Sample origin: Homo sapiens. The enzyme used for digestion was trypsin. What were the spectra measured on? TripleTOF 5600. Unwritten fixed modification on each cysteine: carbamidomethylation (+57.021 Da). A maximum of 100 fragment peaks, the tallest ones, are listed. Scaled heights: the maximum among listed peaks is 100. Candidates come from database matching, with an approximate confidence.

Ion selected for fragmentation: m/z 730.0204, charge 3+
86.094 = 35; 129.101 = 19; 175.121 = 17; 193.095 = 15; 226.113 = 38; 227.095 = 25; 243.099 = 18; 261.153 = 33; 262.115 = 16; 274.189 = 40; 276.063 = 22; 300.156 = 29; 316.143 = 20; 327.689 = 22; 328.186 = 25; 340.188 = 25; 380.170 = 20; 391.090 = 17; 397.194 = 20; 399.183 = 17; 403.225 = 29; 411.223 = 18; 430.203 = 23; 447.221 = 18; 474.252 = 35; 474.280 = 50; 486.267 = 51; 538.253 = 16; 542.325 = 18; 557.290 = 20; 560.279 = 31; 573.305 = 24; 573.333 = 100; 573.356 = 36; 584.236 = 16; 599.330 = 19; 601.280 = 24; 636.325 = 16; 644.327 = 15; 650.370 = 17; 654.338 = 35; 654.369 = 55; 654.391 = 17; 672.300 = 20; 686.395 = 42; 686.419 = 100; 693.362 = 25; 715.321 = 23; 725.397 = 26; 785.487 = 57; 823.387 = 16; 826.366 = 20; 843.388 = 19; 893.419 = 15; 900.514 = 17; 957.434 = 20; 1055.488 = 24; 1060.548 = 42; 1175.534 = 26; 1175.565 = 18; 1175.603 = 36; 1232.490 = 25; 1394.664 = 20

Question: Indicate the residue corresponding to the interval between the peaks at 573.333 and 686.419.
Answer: The residue matching the gap of 113.086 is leucine or isoleucine (L/I), residue mass 113.084.

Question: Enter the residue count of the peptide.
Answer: Its length is 20 residues.

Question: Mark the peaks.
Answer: y1 at 175.121, y2 at 274.189, y3 at 403.225, y5 at 573.333, y6 at 686.419, y7 at 785.487, y8 at 900.514, y9 at 1060.548, y10 at 1175.565, b6 at 601.280, b7 at 715.321, b8 at 843.388, y11-NH3^2 at 636.325, b6-NH3 at 584.236, internal-VAE at 300.156, internal-DVI at 328.186, internal-DCD at 391.090, Imm-L/I at 86.094

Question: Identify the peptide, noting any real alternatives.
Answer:
1) GNPQGFNQGLDCDVIVAEVR [0.99]

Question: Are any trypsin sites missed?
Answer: The peptide contains none.